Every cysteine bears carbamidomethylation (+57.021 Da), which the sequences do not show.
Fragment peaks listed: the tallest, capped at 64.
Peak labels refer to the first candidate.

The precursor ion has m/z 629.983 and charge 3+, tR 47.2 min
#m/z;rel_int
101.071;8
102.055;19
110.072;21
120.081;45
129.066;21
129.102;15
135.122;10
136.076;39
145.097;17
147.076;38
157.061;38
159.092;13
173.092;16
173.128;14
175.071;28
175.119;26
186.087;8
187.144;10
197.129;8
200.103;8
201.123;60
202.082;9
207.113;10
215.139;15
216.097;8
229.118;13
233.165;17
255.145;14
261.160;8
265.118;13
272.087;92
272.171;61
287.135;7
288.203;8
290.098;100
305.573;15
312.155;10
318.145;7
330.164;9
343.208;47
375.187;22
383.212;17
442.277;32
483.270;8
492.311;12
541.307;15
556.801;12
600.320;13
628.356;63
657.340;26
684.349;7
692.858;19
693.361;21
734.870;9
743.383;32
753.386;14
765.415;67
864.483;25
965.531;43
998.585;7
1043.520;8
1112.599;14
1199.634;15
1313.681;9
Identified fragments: 110.072 (immonium H), 120.081 (immonium F), 145.097 (internal TA-CO), 147.076 (a2), 157.061 (b2-H2O), 159.092 (immonium W), 173.092 (internal TA), 173.128 (internal TV-CO), 175.071 (b2), 175.119 (y1), 186.087 (internal AN), 187.144 (internal IT-CO), 197.129 (internal IT-H2O), 201.123 (internal TV), 202.082 (internal NS), 215.139 (internal IT), 229.118 (internal DI), 255.145 (y2-NH3), 272.087 (b3-H2O), 272.171 (y2), 287.135 (internal TAN), 290.098 (b3), 312.155 (internal DIT-H2O), 330.164 (internal DIT), 343.208 (y3), 383.212 (y6++), 442.277 (y4), 483.270 (y8++), 556.801 (y9++), 600.320 (y10++), 628.356 (y5), 657.340 (y11++), 684.349 (y12-NH3++), 692.858 (y12++), 693.361 (y12++ M+1), 734.870 (y13-NH3++), 743.383 (y13++), 765.415 (y6), 864.483 (y7), 965.531 (y8), 1112.599 (y9), 1199.634 (y10), 1313.681 (y11)
Hits:
* SSDITANSFTVHWVAPR (99%)
Elemental formula: C84H126N24O26
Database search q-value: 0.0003
Precursor neutral mass: 1886.927 Da
Termini: one end was not made by the enzyme

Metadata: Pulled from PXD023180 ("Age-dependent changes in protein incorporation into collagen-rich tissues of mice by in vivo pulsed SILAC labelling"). organism=Mus musculus. Experimental condition: treatment: pulsed SILAC heavy lysine diet. Proteolysis: trypsin. Fragmentation technique: HCD.